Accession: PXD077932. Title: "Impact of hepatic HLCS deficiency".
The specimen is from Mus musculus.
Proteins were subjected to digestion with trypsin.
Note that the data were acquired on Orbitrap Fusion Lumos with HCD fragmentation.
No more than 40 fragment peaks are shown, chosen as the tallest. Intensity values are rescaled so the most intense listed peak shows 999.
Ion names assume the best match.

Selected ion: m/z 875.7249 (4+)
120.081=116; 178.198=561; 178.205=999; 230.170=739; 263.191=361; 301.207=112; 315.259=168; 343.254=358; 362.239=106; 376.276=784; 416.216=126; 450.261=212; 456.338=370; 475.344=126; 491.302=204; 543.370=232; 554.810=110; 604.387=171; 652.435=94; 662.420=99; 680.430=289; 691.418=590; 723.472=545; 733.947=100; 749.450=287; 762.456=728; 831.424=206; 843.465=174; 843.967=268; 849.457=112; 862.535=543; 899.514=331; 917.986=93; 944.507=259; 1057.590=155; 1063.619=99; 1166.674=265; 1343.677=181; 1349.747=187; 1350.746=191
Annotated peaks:
- 376.276: y1 +K(tmt)
- 491.302: y2 +D
- 604.387: y3 +L
- 691.418: y4 +S
- 762.456: y5 +A
- 899.514: y6 +H
- 450.261: y6++
- 1166.674: y9 +PAV
- 849.457: y14++
- 917.986: y15++ +H
- 343.254: b1 +(tmt)-L
- 456.338: b2 +L
- 543.370: b3 +S
- 680.430: b4 +H
- 831.424: b5 +C(triox)
- 416.216: b5++
- 944.507: b6 +L
- 1057.590: b7 +L
- 662.420: b4-H2O
- 315.259: a1
- 652.435: a4
- 120.081: imm(F)
- 230.170: whole tag
Best candidate: (tmt)-LLSHC(triox)LLVTLASHHPADFTPAVHASLDK(tmt) (90%)
Molecular formula: C151[13C]8H253N39[15N]2O45S; Theoretical neutral mass: 3498.8699 Da; Error: +0.2 ppm; Explained intensity: 58%; Neutral mass: 3498.870 Da; Order not shown by the fragments: V8-H13, P15-T19, P20-V22